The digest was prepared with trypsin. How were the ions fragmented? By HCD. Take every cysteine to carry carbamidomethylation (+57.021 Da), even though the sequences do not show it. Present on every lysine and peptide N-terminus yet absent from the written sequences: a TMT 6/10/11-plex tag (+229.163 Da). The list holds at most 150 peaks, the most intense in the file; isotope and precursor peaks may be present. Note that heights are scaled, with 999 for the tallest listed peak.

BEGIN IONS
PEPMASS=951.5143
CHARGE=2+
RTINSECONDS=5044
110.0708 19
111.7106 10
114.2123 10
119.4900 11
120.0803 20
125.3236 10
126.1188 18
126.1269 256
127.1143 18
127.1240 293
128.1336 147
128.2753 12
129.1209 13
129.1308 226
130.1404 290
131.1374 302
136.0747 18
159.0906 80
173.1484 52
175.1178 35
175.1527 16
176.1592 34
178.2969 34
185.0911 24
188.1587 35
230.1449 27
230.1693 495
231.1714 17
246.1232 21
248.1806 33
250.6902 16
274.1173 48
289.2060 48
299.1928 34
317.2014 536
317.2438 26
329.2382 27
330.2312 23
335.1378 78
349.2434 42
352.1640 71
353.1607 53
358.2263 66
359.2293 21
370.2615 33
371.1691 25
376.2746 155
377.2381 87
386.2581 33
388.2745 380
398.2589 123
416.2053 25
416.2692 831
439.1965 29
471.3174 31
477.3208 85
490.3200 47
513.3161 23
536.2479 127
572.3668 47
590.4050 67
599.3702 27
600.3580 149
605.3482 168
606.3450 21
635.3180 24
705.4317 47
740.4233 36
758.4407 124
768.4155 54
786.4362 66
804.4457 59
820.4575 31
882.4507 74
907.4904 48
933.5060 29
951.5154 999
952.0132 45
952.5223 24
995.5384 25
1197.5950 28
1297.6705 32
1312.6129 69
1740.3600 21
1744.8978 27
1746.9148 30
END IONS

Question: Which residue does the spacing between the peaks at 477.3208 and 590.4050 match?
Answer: The gap amounts to 113.0842; the matching residue is leucine or isoleucine (L/I) at residue mass 113.0841.

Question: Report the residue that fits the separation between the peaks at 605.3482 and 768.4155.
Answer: The interval measures 163.0673 and matches tyrosine (Y), residue mass 163.0633.

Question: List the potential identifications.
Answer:
#1 FLDYNLSDDITK (99%)

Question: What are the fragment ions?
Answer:
ion	m/z
imm F	120.0803
reporter ion	126.1188
reporter ion	126.1269
reporter ion	127.1240
reporter ion	128.1336
reporter ion	129.1308
reporter ion	130.1404
reporter ion	131.1374
imm Y	136.0747
whole tag	230.1693
whole tag M+1	231.1714
a1	349.2434
y1	376.2746
b1	377.2381
y2	477.3208
b2	490.3200
y3	590.4050
b3	605.3482
y4	705.4317
b4	768.4155
y5	820.4575
b5	882.4507
y6	907.4904
prec^2	951.5154
prec^2 M+1	952.0132
prec^2 M+2	952.5223
b6	995.5384
b8	1197.5950
y9	1297.6705
b9	1312.6129

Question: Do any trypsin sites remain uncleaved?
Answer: No missed cleavages.

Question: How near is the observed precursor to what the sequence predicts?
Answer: The error is -2.5 ppm, given a calculated m/z of 951.5167.